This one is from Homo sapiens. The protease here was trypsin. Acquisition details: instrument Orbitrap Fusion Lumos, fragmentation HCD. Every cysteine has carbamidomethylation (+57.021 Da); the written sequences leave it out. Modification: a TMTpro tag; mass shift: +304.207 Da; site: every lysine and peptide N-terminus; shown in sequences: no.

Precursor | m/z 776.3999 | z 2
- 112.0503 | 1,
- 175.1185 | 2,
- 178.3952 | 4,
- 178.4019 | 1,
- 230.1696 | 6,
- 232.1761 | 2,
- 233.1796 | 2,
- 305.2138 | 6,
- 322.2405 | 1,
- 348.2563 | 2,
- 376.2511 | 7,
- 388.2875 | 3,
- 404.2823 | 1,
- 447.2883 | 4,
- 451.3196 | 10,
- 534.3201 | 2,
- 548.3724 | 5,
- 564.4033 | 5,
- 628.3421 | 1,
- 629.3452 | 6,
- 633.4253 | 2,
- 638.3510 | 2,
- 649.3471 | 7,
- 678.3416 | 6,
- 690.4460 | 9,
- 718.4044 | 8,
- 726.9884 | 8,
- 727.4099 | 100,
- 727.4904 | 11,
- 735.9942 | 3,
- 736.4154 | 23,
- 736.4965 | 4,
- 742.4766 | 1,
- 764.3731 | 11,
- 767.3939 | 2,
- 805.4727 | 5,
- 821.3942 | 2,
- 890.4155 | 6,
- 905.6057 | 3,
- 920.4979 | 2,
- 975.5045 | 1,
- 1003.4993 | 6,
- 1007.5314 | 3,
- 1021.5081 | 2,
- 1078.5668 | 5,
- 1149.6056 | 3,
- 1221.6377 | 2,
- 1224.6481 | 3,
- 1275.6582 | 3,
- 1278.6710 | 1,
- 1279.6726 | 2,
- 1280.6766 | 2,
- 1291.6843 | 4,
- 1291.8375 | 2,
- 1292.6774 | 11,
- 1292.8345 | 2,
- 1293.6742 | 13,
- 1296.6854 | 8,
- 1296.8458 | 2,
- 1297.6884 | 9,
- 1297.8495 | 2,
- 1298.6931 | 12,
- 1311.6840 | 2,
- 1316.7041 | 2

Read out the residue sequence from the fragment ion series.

Precursor m/z 776.3999 at 2+ works out to 1550.785 Da neutral mass.

Start at 1.007 (a proton) and follow the b series from the N-terminus:
b1 376.2511: +375.2438 = A with the terminal +304.21
b2 447.2883: +71.0372 = A
b3 534.3201: +87.0318 = S
b4 649.3471: +115.0270 = D
b5 764.3731: +115.0260 = D
b6 821.3942: +57.0211 = G
Last b ion to MH+ minus water: 712.39 = a stretch of undetermined residues

What the steps support is AASDDG{712.39}; they leave the rest open.

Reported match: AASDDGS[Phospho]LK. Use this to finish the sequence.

S[Phospho]LK[TMTpro] accounts for the 712.39 gap (calc. 712.385).
Whole peptide: calculated 1550.784 Da, measured 1550.785.

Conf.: secure
Annotation: 451.3196 y1 | 564.4033 y2 | 376.2511 b1 | 447.2883 b2 | 534.3201 b3 | 649.3471 b4 | 764.3731 b5 | 821.3942 b6 | 633.4253 y3-H3PO4 | 690.4460 y4-H3PO4 | 805.4727 y5-H3PO4 | 920.4979 y6-H3PO4 | 1007.5314 y7-H3PO4 | 1078.5668 y8-H3PO4 | 890.4155 b7-H3PO4 | 1003.4993 b8-H3PO4 | 348.2563 a1 | 727.4099 precursor-H3PO4(2+) | 767.3939 precursor-H2O(2+) | 305.2138 tag ion